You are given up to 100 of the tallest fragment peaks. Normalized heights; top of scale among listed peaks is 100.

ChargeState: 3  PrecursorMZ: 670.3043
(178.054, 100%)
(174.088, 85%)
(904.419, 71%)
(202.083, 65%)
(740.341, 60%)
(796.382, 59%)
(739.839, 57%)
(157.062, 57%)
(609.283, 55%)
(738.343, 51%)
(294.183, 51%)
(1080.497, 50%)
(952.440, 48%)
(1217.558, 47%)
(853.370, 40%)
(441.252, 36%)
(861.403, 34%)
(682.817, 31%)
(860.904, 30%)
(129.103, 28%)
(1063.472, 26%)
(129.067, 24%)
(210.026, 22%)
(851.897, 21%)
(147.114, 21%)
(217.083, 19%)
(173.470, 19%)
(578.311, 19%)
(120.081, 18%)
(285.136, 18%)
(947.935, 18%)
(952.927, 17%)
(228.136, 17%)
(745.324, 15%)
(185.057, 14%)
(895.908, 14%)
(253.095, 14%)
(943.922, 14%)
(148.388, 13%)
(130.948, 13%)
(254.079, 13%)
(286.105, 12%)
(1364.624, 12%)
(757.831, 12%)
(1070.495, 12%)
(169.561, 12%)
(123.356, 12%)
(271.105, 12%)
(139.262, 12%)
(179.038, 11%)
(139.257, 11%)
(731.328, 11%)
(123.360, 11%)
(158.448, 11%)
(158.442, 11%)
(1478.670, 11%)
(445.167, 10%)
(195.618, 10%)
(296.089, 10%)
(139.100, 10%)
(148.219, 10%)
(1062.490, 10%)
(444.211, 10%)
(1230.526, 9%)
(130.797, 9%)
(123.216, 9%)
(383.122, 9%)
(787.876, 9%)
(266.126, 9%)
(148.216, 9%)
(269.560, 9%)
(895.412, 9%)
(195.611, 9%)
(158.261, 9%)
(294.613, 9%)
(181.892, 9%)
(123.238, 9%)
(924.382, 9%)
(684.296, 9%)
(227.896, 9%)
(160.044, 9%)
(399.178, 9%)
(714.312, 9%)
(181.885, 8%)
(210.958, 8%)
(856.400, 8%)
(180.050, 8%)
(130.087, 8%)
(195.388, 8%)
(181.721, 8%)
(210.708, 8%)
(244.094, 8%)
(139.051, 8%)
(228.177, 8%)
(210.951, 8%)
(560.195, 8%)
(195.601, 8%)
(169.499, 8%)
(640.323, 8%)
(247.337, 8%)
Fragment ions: 147.114 (y(1)), 294.183 (y(2)), 441.252 (y(3)), 578.311 (y(4)), 738.343 (y(5)), 853.370 (y(6)), 952.440 (y(7)), 1080.497 (y(8)), 1217.558 (y(9)), 609.283 (y(9)++), 1364.624 (y(10)), 682.817 (y(10)++), 1478.670 (y(11)), 739.839 (y(11)++), 796.382 (y(12)++), 860.904 (y(13)++), 904.419 (y(14)++), 947.935 (y(15)++), 202.083 (b(2)), 129.103 (y(1)-H2O), 130.087 (y(1)-NH3), 1062.490 (y(8)-H2O), 1063.472 (y(8)-NH3), 731.328 (y(11)-NH3++), 851.897 (y(13)-H2O++), 895.412 (y(14)-H2O++), 895.908 (y(14)-NH3++), 185.057 (b(2)-NH3), 271.105 (b(3)-H2O), 174.088 (a(2)), 217.083 (SE internal), 228.136 (IN internal), 266.126 (HQ internal), 285.136 (FH internal), 399.178 (NFH internal), 444.211 (SEIN internal), 445.167 (C(+57.02)HF internal), 560.195 (DC(+57.02)HF internal), 120.081 (imm F), 740.341 (y(11)++ 13C), 861.403 (y(13)++ 13C)
Peptide call: NSSEINFHQVDC(+57.02)HFFK
Probability: 99%
Intensity explained: 62%; Backbone bonds with an ion: 15 of 15; Observed mass: 2007.891 Da

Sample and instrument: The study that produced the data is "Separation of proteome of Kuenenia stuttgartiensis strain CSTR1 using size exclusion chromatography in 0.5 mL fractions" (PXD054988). Origin (species): Candidatus Kuenenia stuttgartensis. Sample conditions: run type: fraction series; strain: CSTR1; material: cell extract; extract: size exclusion fraction F18 (0.5 mL); fraction: F18. Protease for the digest: trypsin. Instrument: Orbitrap Fusion; fragmentation: HCD.